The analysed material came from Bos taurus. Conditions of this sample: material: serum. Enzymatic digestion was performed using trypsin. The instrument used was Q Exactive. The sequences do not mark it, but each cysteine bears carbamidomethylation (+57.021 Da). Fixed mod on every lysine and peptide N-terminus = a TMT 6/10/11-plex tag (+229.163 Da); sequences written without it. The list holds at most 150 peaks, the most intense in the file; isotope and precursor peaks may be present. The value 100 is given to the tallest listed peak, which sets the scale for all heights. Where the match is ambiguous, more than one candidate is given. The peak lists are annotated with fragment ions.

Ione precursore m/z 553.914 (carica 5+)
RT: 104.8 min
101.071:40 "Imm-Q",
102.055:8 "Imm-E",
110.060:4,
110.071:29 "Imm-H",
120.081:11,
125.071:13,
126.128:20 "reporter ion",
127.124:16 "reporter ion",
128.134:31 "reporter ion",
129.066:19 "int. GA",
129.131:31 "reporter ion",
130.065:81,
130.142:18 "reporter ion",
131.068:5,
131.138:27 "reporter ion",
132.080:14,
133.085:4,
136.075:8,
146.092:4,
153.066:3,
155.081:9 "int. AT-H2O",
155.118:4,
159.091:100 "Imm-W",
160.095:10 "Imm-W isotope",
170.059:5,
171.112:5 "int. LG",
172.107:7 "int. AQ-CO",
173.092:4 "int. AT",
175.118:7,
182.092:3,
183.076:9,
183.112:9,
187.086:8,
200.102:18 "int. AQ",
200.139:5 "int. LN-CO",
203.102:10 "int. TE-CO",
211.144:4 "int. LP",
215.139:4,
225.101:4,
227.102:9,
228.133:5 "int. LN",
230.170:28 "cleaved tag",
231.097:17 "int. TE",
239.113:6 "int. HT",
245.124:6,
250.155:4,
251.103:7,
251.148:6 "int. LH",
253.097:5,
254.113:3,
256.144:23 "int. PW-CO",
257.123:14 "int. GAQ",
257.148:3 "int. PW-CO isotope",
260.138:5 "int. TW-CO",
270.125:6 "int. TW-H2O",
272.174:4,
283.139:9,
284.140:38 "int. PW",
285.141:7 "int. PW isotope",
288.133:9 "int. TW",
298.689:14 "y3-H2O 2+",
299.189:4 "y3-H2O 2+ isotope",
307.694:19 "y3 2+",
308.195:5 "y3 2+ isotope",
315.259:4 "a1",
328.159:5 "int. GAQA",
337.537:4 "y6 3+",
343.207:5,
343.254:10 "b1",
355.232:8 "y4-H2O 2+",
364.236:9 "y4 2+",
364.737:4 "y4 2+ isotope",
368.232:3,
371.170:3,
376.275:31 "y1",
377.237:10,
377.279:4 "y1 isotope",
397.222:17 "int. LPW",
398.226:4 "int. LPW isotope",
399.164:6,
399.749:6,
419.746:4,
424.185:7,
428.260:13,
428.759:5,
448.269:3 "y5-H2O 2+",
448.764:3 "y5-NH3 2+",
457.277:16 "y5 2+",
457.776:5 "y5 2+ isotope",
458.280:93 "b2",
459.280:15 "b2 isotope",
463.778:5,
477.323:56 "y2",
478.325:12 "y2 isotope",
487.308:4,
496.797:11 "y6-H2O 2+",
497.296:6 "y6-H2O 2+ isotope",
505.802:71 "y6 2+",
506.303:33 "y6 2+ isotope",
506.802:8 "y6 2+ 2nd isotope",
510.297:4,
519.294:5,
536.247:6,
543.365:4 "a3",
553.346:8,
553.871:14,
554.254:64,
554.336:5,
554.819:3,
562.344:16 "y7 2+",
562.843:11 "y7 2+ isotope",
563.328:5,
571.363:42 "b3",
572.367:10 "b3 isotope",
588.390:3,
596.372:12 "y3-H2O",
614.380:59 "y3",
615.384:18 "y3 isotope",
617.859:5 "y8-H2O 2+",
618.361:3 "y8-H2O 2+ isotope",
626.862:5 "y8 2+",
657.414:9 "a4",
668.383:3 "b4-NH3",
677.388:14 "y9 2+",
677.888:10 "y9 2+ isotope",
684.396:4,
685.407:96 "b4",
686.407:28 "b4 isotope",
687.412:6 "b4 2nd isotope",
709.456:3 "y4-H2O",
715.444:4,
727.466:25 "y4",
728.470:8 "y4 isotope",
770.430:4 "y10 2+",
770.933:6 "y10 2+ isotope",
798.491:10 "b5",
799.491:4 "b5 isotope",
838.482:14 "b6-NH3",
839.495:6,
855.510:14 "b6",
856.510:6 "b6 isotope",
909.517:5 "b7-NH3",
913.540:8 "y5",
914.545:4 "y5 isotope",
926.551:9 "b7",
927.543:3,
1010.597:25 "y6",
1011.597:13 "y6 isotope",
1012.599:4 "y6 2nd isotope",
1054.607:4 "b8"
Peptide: LDLNLGAQATWTELPWLHTK
Est. probability: 0.99
Elemental formula: C123[13C]8H203N29[15N]2O34 | Calculated mass: 2764.5318 Da | Share of listed intensity explained: 78% | Bond coverage: 18 of 19 | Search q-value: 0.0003 | From protein: Hemopexin (HPX, Q3SZV7) | Residues: 376-395 | Stretches of unproven order: A9-T10